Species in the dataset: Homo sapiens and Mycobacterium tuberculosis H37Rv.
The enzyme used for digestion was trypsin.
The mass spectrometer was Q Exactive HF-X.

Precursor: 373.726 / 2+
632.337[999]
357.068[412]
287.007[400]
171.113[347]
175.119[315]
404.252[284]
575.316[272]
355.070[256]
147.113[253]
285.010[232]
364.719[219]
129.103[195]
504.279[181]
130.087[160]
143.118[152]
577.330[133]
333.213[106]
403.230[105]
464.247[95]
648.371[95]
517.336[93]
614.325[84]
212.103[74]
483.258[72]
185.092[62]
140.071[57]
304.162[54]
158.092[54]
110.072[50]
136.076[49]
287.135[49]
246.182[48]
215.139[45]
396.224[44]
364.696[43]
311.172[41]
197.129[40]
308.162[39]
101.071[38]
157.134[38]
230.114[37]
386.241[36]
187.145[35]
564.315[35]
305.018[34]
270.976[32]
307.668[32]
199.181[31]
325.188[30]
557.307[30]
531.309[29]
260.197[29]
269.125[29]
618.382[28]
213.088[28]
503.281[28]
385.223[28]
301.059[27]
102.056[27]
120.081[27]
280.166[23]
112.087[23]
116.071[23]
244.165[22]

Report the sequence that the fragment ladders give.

Charge 2+ and m/z 373.726 put the neutral mass of the precursor at 745.437 Da.

y series, C-terminal residue first, counted from water plus a proton (19.018):
y1 147.113: +128.095 = K
y2 246.182: +99.069 = V
y3 333.213: +87.031 = S
y4 404.252: +71.039 = A
y5 517.336: +113.084 = L/I
y6 618.382: +101.046 = T
Interval from the last y ion to the full peptide (MH+): 128.06 = Q

Sequence matched: QTIASVK (theoretical mass 745.433 Da). Caveat: nothing in these steps tells L from I.

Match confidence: good, 90%
Fragment ions:
147.113 y1
246.182 y2
333.213 y3
404.252 y4
517.336 y5
618.382 y6
230.114 b2
129.103 y1-H2O
130.087 y1-NH3
386.241 y4-H2O
212.103 b2-H2O
213.088 b2-NH3
325.188 b3-H2O
396.224 b4-H2O
483.258 b5-H2O
101.071 a1
364.719 p-H2O++
Another precursor seems to contribute: LGATVER (2+), giving b2 171.113, y1 175.119, y2 304.162, y3 403.230, y4 504.279, y5 575.316, y6 632.337